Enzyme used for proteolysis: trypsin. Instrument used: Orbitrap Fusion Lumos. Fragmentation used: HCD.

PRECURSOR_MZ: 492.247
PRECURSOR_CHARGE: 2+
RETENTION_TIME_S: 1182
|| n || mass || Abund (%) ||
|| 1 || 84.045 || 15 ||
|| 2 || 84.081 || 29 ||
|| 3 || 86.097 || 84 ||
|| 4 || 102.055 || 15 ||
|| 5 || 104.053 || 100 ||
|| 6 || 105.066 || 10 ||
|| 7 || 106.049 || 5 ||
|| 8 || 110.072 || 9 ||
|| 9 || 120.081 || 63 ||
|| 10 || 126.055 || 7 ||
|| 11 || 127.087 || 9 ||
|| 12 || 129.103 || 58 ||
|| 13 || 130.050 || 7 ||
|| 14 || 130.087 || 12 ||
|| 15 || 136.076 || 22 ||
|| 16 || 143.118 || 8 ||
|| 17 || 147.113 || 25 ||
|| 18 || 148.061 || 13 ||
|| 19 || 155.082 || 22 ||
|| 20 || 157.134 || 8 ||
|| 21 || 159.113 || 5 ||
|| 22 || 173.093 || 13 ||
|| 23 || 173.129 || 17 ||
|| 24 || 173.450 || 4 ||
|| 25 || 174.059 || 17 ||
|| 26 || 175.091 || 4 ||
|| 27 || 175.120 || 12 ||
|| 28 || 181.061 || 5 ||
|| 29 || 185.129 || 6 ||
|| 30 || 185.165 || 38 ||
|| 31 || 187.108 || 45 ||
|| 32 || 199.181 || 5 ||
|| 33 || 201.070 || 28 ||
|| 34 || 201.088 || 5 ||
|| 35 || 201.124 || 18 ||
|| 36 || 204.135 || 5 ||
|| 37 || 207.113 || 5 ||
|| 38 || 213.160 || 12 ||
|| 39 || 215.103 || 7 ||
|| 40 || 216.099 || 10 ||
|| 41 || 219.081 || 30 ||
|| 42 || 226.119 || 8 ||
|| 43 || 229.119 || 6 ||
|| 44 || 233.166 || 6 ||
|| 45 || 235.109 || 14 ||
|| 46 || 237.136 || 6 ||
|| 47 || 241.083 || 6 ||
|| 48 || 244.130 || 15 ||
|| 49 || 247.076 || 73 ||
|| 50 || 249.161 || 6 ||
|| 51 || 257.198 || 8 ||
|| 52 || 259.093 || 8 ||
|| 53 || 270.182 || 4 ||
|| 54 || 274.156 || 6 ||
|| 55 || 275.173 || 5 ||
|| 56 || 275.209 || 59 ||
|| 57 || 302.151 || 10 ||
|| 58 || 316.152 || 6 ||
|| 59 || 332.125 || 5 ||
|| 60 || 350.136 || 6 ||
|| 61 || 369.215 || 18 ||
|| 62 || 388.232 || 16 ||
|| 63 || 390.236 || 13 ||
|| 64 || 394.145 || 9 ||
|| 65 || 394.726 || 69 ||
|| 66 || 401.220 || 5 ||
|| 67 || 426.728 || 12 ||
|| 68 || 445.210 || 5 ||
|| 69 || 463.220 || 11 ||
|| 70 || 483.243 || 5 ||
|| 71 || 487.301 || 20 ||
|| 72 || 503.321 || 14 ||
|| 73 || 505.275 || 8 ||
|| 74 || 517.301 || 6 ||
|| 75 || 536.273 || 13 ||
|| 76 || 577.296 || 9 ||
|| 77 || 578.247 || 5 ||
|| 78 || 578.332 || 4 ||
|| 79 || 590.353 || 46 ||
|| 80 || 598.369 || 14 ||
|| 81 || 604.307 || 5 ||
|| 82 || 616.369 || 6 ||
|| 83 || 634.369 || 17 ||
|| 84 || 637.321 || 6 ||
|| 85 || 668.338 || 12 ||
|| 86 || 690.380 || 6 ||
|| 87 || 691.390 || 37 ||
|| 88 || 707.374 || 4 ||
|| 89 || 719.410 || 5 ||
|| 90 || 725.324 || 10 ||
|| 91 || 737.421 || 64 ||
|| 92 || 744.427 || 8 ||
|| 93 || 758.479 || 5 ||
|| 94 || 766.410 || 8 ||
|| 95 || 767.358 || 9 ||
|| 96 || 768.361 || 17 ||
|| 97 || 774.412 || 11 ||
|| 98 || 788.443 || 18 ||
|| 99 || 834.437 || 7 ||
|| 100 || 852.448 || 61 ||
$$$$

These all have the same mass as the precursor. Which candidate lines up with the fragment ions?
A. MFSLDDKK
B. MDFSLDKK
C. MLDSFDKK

It is B, MDFSLDKK.

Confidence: 0.99
Peak assignments: Imm-K-NH3 = 84.08 | Imm-L/I = 86.10 | Imm-M = 104.05 | Imm-F = 120.08 | y1-H2O = 129.10 | y1-NH3 = 130.09 | y1 = 147.11 | int. SL-CO = 173.13 | int. SL = 201.12 | int. FS-CO = 207.11 | a2 = 219.08 | int. LD = 229.12 | int. FS = 235.11 | int. DK = 244.13 | b2 = 247.08 | y2-H2O = 257.20 | y2 = 275.21 | int. SLD = 316.15 | int. DFS-H2O = 332.13 | int. DFS = 350.14 | y6^2 = 369.22 | y3 = 390.24 | b3 = 394.15 | y7^2 = 426.73 | int. DFSL = 463.22 | parent-H2O^2 = 483.24 | y4 = 503.32 | y5 = 590.35 | y6-H2O = 719.41 | y6 = 737.42 | y7-H2O = 834.44 | y7 = 852.45